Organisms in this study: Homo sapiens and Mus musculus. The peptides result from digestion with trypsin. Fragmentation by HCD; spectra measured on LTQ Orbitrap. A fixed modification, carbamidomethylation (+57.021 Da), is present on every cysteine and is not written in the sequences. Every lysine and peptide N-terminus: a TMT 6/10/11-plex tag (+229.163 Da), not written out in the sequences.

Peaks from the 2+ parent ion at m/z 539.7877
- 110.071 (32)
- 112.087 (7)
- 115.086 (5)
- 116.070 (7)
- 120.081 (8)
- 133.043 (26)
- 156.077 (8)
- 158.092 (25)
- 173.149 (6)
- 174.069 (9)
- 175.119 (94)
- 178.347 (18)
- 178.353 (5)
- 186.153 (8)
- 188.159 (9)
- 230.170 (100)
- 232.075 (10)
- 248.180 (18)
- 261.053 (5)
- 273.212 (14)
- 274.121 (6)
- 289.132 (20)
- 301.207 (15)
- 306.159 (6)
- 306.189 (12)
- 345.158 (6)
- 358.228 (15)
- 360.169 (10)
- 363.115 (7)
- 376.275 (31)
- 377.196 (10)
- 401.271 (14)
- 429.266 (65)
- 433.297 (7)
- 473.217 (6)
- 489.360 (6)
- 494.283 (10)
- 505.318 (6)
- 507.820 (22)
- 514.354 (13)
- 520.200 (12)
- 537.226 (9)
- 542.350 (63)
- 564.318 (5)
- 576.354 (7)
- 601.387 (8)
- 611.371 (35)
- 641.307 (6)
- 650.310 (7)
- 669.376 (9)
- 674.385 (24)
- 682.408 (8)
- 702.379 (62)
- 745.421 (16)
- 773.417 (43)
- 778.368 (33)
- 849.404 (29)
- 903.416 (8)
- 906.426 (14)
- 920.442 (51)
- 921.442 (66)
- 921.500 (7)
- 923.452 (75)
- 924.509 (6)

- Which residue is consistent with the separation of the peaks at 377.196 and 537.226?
  The residue matching the gap of 160.030 is cysteine (C) with carbamidomethylation, residue mass 160.031.

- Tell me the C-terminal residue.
  R, that is, arginine.

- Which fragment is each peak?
  175.12	y1 +R
306.16	y2 +M
377.20	y3 +A
537.23	y4 +C
650.31	y5 +L
778.37	y7 +GA
301.21	b1 +A
358.23	b2 +G
429.27	b3 +A
542.35	b4 +L
702.38	b5 +C
773.42	b6 +A
158.09	y1-NH3
289.13	y2-NH3
360.17	y3-NH3
520.20	y4-NH3
273.21	a1
401.27	a3
514.35	a4
674.39	a5
745.42	a6
345.16	ALC internal
363.12	CAM internal
112.09	immonium R-NH3
133.04	immonium C(cam)
230.17	intact tag

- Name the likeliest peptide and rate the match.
  AGALCAMR
Assignment confidence: 0.99
Competing matches: n/a

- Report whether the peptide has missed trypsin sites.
  There are none.

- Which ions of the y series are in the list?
  y1, y2, y3, y4, y5 and y7.

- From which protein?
  HEAT repeat-containing protein 5B (HEATR5B, Q9P2D3, Homo sapiens), residues 612 to 619 (not unique: other genes encoding it, 1).

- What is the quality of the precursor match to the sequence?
  By calculation the m/z is 539.7886, which means an error of -1.6 ppm.